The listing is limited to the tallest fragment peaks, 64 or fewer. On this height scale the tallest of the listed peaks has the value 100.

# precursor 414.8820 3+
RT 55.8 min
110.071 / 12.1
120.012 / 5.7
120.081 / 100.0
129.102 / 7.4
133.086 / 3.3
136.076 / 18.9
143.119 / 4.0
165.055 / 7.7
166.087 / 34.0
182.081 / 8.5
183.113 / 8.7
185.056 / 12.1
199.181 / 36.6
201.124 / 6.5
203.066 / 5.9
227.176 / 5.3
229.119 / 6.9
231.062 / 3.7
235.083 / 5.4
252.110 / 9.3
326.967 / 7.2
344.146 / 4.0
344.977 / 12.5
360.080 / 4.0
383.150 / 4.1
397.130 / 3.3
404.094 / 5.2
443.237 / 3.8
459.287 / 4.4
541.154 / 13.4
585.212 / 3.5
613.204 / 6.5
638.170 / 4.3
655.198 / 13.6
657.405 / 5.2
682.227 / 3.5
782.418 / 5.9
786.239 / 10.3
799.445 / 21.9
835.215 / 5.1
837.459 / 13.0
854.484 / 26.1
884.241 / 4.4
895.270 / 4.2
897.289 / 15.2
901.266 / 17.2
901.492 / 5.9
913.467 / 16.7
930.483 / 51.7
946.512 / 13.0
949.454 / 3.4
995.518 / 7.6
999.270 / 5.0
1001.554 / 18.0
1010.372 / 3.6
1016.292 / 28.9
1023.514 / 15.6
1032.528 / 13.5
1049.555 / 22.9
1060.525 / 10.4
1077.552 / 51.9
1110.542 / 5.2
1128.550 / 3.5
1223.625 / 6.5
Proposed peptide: KKREQEMFF (fairly confident)
Modified residues: none
Intensity explained: 38%
Species: Homo sapiens
Precursor neutral mass: 1241.624 Da
Stretches of unproven order: R3-E6
Peak identities: 120.081 (F immonium); 129.102 (b2++); 166.087 (y1+); 782.418 (b6-NH3+); 799.445 (b6+); 930.483 (b7+); 1049.555 (a8+); 1060.525 (b8-NH3+); 1077.552 (b8+)

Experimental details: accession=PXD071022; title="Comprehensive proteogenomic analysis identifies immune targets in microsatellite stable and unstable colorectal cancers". The sample derives from Homo sapiens. Experimental condition: material: primary tumor tissue (colon); clinical group: colorectal adenocarcinoma; extract: HLA class I peptides (W6/32 immunoprecipitation). Digestion protocol: none (no protease). MS instrument: Orbitrap Ascend.